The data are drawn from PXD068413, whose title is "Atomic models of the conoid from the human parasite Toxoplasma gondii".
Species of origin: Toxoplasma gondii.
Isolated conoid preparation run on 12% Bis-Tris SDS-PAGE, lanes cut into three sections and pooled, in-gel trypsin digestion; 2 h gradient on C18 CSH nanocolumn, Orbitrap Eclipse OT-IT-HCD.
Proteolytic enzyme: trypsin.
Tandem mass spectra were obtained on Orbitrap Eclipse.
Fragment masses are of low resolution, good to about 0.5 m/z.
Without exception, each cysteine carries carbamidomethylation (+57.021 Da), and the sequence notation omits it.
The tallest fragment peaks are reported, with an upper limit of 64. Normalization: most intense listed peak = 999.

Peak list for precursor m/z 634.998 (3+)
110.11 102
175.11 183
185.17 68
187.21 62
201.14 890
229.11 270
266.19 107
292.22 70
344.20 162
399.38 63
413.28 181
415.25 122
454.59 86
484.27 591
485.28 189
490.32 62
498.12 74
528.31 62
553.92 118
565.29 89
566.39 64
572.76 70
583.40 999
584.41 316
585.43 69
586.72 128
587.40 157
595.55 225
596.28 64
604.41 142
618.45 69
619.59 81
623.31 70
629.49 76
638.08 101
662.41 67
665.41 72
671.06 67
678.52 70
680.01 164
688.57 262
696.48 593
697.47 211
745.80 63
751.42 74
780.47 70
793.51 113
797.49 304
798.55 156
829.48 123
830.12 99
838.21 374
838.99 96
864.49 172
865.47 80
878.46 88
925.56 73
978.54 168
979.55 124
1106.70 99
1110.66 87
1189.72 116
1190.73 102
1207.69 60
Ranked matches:
- DIDALHQANQTLVATHR: confident
Modifications: none; Matched intensity: 76%; Backbone bonds with an ion: 14 of 16; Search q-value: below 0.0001; Protein match: EF hand domain-containing protein (TGME49_227800, S8GFP6); Position in protein: 765-781; Precursor neutral mass: 1901.972 Da; Order not shown by the fragments: D1-I2, T15-H16
What each peak is: imm(H) at 110.11, y1 at 175.11, a2 at 201.14, b2 at 229.11, y5^2 at 292.22, b3 at 344.20, y7^2 at 399.38, y3 at 413.28, b4 at 415.25, y4 at 484.27, y4 iso1 at 485.28, b5 at 528.31, b10^2 at 553.92, y5-H2O at 565.29, y5 at 583.40, y5 iso1 at 584.41, b11-H2O^2 at 595.55, b11^2 at 604.41, b6 at 665.41, y6-H2O at 678.52, y12^2 at 688.57, y6 at 696.48, y6 iso1 at 697.47, b14^2 at 745.80, b7 at 793.51, y7 at 797.49, y7 iso1 at 798.55, y15^2 at 838.21, b8 at 864.49, b8 iso1 at 865.47, y8 at 925.56, b9 at 978.54, b9 iso1 at 979.55, b10 at 1106.70, y10 at 1110.66, b11 at 1207.69